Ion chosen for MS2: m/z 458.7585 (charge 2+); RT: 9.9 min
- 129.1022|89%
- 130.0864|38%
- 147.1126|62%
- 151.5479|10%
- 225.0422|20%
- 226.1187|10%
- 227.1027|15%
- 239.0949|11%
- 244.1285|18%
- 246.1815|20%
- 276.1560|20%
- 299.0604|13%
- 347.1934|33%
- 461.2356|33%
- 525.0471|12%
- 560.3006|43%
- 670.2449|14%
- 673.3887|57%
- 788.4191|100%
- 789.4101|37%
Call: KDIVNAEK, high, 99%
Mods: none
Elemental formula: C39H69N11O14
Precursor mass error: -0.1 ppm
Share of listed intensity explained: 79%
Specificity: one end was not made by the enzyme
Order not fixed by the main ion series: none
Interpreted peaks:
| m/z | ion |
|---|---|
| 129.1022 | y1-18 |
| 130.0864 | y1-17 |
| 147.1126 | y1 |
| 226.1187 | b2-18 |
| 227.1027 | b2-17 |
| 244.1285 | b2 |
| 276.1560 | y2 |
| 347.1934 | y3 |
| 461.2356 | y4 |
| 560.3006 | y5 |
| 673.3887 | y6 |
| 788.4191 | y7 |

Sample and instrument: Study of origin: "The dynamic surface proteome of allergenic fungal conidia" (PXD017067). The digest was prepared with trypsin. Spectra from Q Exactive.